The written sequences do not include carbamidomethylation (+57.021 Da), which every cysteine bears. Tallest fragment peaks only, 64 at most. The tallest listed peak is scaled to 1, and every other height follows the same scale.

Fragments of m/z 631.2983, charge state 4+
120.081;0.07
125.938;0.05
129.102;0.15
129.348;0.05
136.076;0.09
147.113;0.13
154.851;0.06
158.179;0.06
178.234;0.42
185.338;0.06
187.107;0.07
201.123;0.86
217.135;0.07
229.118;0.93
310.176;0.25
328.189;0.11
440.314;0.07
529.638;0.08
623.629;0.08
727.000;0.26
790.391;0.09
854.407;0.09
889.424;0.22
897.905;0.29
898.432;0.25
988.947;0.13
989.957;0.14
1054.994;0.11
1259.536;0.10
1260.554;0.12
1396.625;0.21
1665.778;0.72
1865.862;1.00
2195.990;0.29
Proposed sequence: VEVSNQAEGVLHDTETKMDEYK
Confidence: 90%
Mods: none
Elemental formula: C106H168N28O41S
Calculated monoisotopic mass: 2521.1642 Da
Precursor mass error: -0.1 ppm
Precursor neutral mass: 2521.164 Da
Peak identities: 129.102 is y(1)-H2O | 136.076 is immonium Y | 147.113 is y(1) | 187.107 is internal-VS | 201.123 is a(2) | 229.118 is b(2) | 310.176 is y(2) | 328.189 is b(3) | 897.905 is y(15) 2+ | 988.947 is y(17)-NH3 2+ | 1259.536 is y(10) | 1665.778 is y(14) | 1865.862 is y(16) | 2195.990 is b(20)-NH3

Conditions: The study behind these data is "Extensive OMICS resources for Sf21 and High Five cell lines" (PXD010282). Species in the dataset: Spodoptera frugiperda and Trichoplusia ni. The proteins had been digested by trypsin. Fragment peaks have been charge-reduced to 1+ wherever their charge could be determined.